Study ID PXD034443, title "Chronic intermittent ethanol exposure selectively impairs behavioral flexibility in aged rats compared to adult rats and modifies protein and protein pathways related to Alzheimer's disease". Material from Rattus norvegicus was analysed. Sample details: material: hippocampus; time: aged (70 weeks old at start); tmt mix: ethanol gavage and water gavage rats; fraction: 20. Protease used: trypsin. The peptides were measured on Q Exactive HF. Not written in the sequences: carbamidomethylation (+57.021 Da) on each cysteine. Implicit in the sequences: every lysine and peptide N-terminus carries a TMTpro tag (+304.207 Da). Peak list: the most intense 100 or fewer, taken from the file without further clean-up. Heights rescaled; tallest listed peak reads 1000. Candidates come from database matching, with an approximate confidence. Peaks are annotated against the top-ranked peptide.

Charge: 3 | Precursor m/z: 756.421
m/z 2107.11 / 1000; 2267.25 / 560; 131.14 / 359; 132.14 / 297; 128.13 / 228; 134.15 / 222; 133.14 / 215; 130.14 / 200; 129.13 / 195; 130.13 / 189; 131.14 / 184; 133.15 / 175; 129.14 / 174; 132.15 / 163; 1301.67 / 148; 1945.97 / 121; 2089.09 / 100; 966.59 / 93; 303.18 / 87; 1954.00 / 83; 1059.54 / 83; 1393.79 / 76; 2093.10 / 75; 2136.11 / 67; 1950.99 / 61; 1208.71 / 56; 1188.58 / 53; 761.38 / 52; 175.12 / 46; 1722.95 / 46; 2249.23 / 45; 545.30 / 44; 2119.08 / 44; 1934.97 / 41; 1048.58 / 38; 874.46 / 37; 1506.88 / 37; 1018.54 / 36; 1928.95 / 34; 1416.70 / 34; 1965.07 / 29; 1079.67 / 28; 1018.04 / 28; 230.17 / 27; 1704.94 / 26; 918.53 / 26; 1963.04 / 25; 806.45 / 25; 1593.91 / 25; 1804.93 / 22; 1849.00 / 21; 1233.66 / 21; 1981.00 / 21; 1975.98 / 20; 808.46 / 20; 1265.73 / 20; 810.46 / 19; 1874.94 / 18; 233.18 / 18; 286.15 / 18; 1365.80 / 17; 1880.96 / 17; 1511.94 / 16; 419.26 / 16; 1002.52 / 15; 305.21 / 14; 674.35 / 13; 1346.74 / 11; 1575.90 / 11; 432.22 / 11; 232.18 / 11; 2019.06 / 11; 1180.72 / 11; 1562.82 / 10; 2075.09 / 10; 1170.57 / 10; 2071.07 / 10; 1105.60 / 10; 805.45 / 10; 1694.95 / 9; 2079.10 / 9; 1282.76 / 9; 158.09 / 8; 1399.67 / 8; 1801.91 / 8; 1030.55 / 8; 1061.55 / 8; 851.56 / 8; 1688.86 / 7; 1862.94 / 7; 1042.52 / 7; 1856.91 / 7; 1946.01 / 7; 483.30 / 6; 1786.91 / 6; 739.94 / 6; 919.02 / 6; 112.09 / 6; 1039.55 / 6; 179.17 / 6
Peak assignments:
mz,ion
175.12,y(1)
303.18,y(2)
432.22,y(3)
545.30,y(4)
674.35,y(5)
761.38,y(6)
874.46,y(7)
1002.52,y(8)
1059.54,y(9)
1188.58,y(10)
1301.67,y(11)
1416.70,y(12)
1849.00,y(13)
419.26,b(1)
851.56,b(2)
966.59,b(3)
1079.67,b(4)
1208.71,b(5)
1265.73,b(6)
1393.79,b(7)
1506.88,b(8)
1593.91,b(9)
1722.95,b(10)
918.53,b(11)²⁺
1965.07,b(12)
158.09,y(1)-NH3
286.15,y(2)-NH3
1042.52,y(9)-NH3
1170.57,y(10)-H2O
1399.67,y(12)-NH3
1575.90,b(9)-H2O
1704.94,b(10)-H2O
1180.72,a(5)
1365.80,a(7)
1694.95,a(10)
2267.25,parent
112.09,imm. R-NH3
305.21,whole tag
128.13,reporter
129.13,reporter
129.14,reporter
130.13,reporter
130.14,reporter
131.14,reporter
131.14,reporter
132.14,reporter
132.15,reporter
133.14,reporter
133.15,reporter
134.15,reporter
919.02,b(11)²⁺ M+1
Best match: NKDLEGQLSELEQR
Certainty: 99%
Modified residues: only the fixed ones | Formula: C84[13C]14H165N23[15N]4O33 | Matched intensity: 66% | Bonds covered: 13 of 13 | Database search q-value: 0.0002 | Protein match: Homer protein homolog 1 (Homer1, Q9Z214) | Taxon: Rattus norvegicus